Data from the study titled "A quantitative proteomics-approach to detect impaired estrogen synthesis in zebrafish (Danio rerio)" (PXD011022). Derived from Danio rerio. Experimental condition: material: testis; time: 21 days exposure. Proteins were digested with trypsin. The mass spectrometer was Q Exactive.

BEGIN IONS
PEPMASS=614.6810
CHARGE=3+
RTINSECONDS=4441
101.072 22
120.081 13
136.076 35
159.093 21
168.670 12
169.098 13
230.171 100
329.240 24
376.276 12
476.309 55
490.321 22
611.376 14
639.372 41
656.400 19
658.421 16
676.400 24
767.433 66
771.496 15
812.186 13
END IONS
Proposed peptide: [+229.1629]-VFYQIGQTWNK[+229.1629]
How sure: confident
Modified residues: a TMT 6/10/11-plex tag on the N-terminus and a TMT 6/10/11-plex tag on K11
Calculated monoisotopic mass: 1841.0241 Da
Error: -1.6 ppm
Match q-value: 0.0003
Source protein: Fibronectin (fn1b, A2CEW3)
Protein positions: 576-586
Measured neutral mass: 1841.021 Da
Peak annotations: 376.276 is y1 | 490.321 is y2 | 676.400 is y3 | 329.240 is b1 | 476.309 is b2 | 639.372 is b3 | 767.433 is b4 | 611.376 is a3 | 101.072 is imm(Q) | 120.081 is imm(F) | 136.076 is imm(Y) | 159.093 is imm(W) | 230.171 is intact tag